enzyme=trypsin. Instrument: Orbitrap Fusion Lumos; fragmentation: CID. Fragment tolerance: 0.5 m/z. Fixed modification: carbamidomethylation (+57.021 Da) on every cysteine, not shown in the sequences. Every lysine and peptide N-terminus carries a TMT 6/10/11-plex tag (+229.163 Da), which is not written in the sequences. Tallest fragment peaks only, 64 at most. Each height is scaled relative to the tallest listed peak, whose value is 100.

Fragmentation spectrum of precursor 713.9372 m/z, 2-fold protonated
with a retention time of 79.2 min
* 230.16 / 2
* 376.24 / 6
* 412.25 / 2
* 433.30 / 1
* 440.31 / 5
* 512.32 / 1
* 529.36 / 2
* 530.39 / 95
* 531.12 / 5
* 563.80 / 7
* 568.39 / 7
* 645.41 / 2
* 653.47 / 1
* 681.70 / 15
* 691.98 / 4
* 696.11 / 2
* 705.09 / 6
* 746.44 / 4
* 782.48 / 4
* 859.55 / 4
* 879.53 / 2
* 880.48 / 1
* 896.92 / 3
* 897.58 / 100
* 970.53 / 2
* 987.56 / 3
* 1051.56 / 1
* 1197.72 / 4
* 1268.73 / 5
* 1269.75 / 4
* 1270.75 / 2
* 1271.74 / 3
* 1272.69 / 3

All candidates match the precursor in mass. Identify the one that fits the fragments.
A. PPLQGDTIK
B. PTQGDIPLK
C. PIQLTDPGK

The answer is PIQLTDPGK, option C.

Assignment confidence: high
Explained peaks: 897.58 [b6] | 530.39 [y3] | 681.70 [b4] | 568.39 [b3] | 705.09 [precursor-18(2+)] | 376.24 [y1] | 440.31 [b2] | 746.44 [y5] | 859.55 [y6] | 782.48 [b5] | 987.56 [y7] | 970.53 [y7-17] | 645.41 [y4] | 412.25 [a2] | 879.53 [b6-18] | 512.32 [y3-18] | 433.30 [y2] | 1051.56 [b8]